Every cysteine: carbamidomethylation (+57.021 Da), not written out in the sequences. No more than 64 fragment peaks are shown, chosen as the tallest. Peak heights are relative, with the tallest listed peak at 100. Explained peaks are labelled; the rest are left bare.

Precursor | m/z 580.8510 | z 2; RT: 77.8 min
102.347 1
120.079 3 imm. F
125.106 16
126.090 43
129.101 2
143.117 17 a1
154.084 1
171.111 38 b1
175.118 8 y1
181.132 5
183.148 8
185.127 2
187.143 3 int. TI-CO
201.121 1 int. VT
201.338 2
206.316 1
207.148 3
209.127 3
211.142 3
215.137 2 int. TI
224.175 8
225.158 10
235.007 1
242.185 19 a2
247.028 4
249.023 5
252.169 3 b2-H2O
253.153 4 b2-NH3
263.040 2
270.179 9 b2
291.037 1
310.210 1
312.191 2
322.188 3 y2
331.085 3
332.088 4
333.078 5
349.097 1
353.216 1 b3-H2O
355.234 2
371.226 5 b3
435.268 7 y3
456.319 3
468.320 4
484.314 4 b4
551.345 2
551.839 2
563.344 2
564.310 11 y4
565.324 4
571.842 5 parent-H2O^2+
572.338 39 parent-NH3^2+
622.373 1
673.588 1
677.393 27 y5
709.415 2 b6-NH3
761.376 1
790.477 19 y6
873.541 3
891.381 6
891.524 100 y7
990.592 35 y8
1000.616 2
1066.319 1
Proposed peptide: (ac)-KVTILELFR (prob. 0.99)
Modifications: acetylation on the N-terminus | Calculated mass: 1159.6965 Da | Precursor error: -7.8 ppm | Backbone bonds with an ion: 8 of 8 | Organism: Homo sapiens | Neutral mass: 1159.687 Da

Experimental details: The sample comes from Homo sapiens. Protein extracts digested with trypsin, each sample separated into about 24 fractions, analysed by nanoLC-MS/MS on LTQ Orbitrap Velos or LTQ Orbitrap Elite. Proteolytic enzyme: trypsin. Frag. method: HCD.